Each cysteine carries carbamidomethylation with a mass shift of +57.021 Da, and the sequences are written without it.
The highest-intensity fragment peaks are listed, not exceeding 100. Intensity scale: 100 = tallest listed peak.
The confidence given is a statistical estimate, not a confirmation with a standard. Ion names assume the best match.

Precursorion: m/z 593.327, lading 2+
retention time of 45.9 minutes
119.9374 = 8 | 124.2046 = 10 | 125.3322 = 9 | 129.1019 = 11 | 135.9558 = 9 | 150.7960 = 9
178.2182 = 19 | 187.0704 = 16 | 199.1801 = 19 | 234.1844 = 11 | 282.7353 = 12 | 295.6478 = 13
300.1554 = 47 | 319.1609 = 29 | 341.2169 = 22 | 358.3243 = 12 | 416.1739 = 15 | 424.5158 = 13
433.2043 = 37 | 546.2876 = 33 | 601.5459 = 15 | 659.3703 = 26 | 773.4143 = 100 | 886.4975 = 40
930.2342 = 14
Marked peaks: {"y3": 319.1609, "y4": 433.2043, "y5": 546.2876, "y6": 659.3703, "y7": 773.4143, "y8": 886.4975, "b2": 187.0704, "b3": 300.1554, "y1-H2O": 129.1019, "y4-NH3": 416.1739, "internal ILN": 341.2169}
Hits:
- ADILNLLNDGK | 99%
Modifications: none
Formula: C51H88N14O18
Theoretical neutral mass: 1184.6401 Da
Cleavages seen: 7 of 10
Order not fixed by the main ion series: A1-D2, D9-K11

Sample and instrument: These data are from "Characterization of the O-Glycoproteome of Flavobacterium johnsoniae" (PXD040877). The material is from Flavobacterium johnsoniae UW101. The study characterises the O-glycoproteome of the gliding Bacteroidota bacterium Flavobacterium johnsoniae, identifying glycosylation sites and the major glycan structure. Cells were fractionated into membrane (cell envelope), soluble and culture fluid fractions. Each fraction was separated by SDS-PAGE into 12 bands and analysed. Sample details: strain: UW101; extract: SDS-PAGE gel bands, trypsin digest. Enzyme: trypsin. The instrument in this experiment was Orbitrap Fusion Lumos.